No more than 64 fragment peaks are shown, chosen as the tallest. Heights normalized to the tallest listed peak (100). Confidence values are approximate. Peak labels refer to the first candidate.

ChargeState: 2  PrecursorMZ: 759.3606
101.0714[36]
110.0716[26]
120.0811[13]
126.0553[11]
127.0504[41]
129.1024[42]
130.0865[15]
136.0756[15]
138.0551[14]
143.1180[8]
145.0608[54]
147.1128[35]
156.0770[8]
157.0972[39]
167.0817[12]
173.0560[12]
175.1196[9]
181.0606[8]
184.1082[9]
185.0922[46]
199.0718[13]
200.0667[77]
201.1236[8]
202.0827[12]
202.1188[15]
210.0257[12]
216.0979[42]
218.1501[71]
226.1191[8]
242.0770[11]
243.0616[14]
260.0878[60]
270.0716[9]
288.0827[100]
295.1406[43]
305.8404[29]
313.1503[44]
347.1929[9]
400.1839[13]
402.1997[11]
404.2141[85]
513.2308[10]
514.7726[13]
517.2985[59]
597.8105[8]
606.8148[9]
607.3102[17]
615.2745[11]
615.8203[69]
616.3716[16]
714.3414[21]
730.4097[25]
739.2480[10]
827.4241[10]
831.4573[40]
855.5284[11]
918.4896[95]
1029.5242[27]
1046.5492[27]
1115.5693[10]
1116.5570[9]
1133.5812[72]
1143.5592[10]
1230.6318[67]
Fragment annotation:
101.07,imm(Q)
129.10,y1-18
130.09,y1-17
145.06,a1
147.11,y1
157.10,internal-PS-28
167.08,internal-PS-18
173.06,b1
185.09,internal-PS
201.12,y2-17
216.10,internal-SQ
218.15,y2
260.09,a2
270.07,b2-18
288.08,b2
295.14,internal-PSQ-18
313.15,internal-PSQ
347.19,y3
400.18,internal-PSQS
402.20,internal-STNV
404.21,y4
514.77,y10-18^2
517.30,y5
606.81,y12-18^2
607.31,y12-17^2
615.27,internal-PSQSTN
615.82,y12^2
616.37,y6
730.41,y7
831.46,y8
918.49,y9
1029.52,y10-17
1046.55,y10
1115.57,y11-18
1116.56,y11-17
1133.58,y11
1230.63,y12
Top hit: [+57.0215]-DDPSQSTNVLGEAK (confidence 85%)
PTMs: carbamidomethylation on the N-terminus
Theoretical neutral mass: 1516.7005 Da
Intensity explained: 76%
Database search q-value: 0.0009
Source protein: Immunoglobulin G-binding protein A (spa, P38507)
Residues: 131-144
Taxon: Staphylococcus aureus
Precursor neutral mass: 1516.707 Da

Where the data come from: The biological source of the sample is Homo sapiens. Enzymatic digestion was performed using trypsin. Acquisition: HCD on Orbitrap Eclipse.